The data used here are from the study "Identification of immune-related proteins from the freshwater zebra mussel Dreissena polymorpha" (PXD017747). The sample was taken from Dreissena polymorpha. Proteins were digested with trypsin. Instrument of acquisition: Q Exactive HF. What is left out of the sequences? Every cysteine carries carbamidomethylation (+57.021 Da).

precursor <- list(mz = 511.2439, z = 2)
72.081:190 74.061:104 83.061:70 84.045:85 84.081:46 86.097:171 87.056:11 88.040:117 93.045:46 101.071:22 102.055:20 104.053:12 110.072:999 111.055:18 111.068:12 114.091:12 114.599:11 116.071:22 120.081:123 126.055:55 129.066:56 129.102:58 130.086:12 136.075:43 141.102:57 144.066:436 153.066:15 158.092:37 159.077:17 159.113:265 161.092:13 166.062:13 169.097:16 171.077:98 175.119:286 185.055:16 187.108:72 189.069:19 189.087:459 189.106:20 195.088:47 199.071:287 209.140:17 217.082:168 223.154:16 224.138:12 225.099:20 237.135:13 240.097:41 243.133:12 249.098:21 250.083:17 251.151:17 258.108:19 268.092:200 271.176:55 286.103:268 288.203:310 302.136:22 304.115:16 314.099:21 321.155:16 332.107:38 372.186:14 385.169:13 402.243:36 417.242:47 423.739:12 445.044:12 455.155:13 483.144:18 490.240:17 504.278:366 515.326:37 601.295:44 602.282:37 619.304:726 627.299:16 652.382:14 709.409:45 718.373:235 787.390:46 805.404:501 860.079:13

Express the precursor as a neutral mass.
1020.473 Da. Working: subtract the proton mass 1.00728 from the m/z, then multiply by 2.

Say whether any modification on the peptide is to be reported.
No modifications to list.

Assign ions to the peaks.
175.119 (y1 +R) | 288.203 (y2 +L) | 417.242 (y3 +E) | 504.278 (y4 +S) | 619.304 (y5 +D) | 718.373 (y6 +V) | 805.404 (y7 +S) | 217.082 (b2 +DT) | 304.115 (b3 +S) | 158.092 (y1-17) | 271.176 (y2-17) | 601.295 (y5-18) | 602.282 (y5-17) | 787.390 (y7-18) | 199.071 (b2-18) | 286.103 (b3-18) | 385.169 (b4-18) | 88.040 (a1) | 189.087 (a2) | 159.113 (int. SV-28) | 169.097 (int. SV-18) | 187.108 (int. SV) | 243.133 (int. EL) | 302.136 (int. SVD) | 314.099 (int. DSE-18) | 332.107 (int. DSE) | 72.081 (Imm-V) | 74.061 (Imm-T) | 84.045 (Imm-E-18) | 86.097 (Imm-L/I) | 102.055 (Imm-E)

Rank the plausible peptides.
DTSVDSELR
Confidence: 0.99
Alternatives: none

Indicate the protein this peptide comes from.
Vitellogenin domain-containing protein (DPMN_105049, A0A9D4HE65), residues 10 to 18.